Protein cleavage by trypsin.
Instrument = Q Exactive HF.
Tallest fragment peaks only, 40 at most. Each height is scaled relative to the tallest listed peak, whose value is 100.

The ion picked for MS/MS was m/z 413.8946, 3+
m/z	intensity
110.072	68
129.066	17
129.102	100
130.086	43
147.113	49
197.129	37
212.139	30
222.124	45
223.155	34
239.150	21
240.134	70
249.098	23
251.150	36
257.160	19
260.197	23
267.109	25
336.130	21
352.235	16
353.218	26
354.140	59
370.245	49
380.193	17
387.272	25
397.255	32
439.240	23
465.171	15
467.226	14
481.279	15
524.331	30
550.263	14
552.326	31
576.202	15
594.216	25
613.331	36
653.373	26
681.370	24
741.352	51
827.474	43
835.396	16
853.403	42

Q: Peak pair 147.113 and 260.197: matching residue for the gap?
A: The two peaks differ by 113.084; this matches leucine or isoleucine (L/I), residue mass 113.084.

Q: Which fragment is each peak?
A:
- Imm-H, 110.072
- y1-H2O, 129.102
- y1-NH3, 130.086
- y1, 147.113
- b2-H2O, 239.150
- b2-NH3, 240.134
- b2, 257.160
- y2, 260.197
- int(SEH-H2O), 336.130
- b3-H2O, 352.235
- b3-NH3, 353.218
- int(SEH), 354.140
- b3, 370.245
- int(EHI), 380.193
- y3, 397.255
- int(SEHI), 467.226
- b4-NH3, 481.279
- y5, 613.331
- y7-NH3, 853.403

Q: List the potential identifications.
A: KQIQESEHIK (0.99)

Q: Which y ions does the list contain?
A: y1, y2, y3 and y5.

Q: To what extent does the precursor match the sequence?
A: Using the theoretical m/z of 413.8946, one obtains an error of +0.1 ppm.